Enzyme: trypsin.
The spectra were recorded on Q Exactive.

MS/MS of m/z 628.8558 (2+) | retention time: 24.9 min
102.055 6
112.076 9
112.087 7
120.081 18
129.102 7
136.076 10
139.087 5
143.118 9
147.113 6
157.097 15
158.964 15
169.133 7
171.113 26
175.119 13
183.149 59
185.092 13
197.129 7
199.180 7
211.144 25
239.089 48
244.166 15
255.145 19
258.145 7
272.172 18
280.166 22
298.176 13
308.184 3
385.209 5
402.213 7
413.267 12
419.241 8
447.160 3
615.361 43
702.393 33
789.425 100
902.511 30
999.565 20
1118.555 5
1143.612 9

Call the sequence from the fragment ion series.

The neutral mass of the precursor (m/z 628.8558, 2+) is 1255.697 Da.

Starting from water plus a proton (19.018), the y series reads from the C-terminus:
y1 175.119: +156.101 = R
y2 272.172: +97.053 = P
y3 419.241: +147.069 = F
y5 615.361: +196.120 = possibly P + V (order not shown)
y6 702.393: +87.032 = S
y7 789.425: +87.032 = S
y8 902.511: +113.086 = L/I
y9 999.565: +97.054 = P
y11 1143.612: +144.047 = possibly G + S (order not shown)
What is left from the last y ion to MH+: 113.09 = L/I

b series, N-terminal end first, starting from the mass of a proton (1.007):
b2 171.113: +170.106 = possibly A + V, or G + L/I (order not shown)
b3 258.145: +87.032 = S

The complement of y 1143.612 lies 57.01 from b 171.113: G

Together the steps give LGSPLSS{196.120}FPR, with each open stretch written as its mass. Mass does not tell L from I, so L stands for either.

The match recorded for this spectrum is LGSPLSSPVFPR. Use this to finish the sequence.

The gap of 196.120 is PV, calculated 196.121.
Total: 1255.692 Da calculated, 1255.697 Da from the precursor.

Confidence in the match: very high, 99%
Peak annotations: 112.087: imm R-NH3, 120.081: imm F, 143.118: a2, 157.097: int(SP-CO), 169.133: int(PV-CO), 171.113: b2, 175.119: y1, 183.149: int(PL-CO), 185.092: int(SP), 197.129: int(PV), 211.144: int(PL), 255.145: y2-NH3, 258.145: b3, 272.172: y2, 280.166: int(SPL-H2O), 298.176: int(SPL), 385.209: int(SPLS), 402.213: y3-NH3, 419.241: y3, 615.361: y5, 702.393: y6, 789.425: y7, 902.511: y8, 999.565: y9, 1143.612: y11